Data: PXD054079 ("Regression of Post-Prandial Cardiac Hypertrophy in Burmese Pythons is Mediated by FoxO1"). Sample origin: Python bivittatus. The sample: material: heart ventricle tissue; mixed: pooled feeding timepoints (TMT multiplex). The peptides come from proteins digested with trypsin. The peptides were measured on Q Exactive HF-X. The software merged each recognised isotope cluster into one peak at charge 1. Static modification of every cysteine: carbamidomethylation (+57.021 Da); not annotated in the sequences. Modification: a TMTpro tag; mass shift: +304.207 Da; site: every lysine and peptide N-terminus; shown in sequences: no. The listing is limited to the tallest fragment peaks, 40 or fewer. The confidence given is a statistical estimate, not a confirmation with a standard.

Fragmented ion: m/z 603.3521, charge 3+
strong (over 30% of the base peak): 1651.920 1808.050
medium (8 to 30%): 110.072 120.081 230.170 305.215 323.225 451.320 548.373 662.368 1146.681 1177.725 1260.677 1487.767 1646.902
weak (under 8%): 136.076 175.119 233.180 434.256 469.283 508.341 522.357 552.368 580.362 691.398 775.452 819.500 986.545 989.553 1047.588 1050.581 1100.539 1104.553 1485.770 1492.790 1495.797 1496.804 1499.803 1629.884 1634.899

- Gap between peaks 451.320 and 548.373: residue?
  Gap 97.053: proline (P), residue mass 97.053.

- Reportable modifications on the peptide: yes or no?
  Yes. Modification entry: deamidation on N6.

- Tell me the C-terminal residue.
  The residue is lysine (K).

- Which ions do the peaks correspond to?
    451.320 y1 +K
  548.373 y2 +P
  819.500 y4 +RD
  1146.681 y7 +LVN[+0.9840]
  434.256 b1 +E
  662.368 b3 +ID
  775.452 b4 +L
  989.553 b6 +VN[+0.9840]
  1260.677 b8 +RD
  1808.050 parent
  305.215 tag ion

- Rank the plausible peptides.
  EIDLVN[+0.9840]RDPK
Assignment confidence: very strong, 98%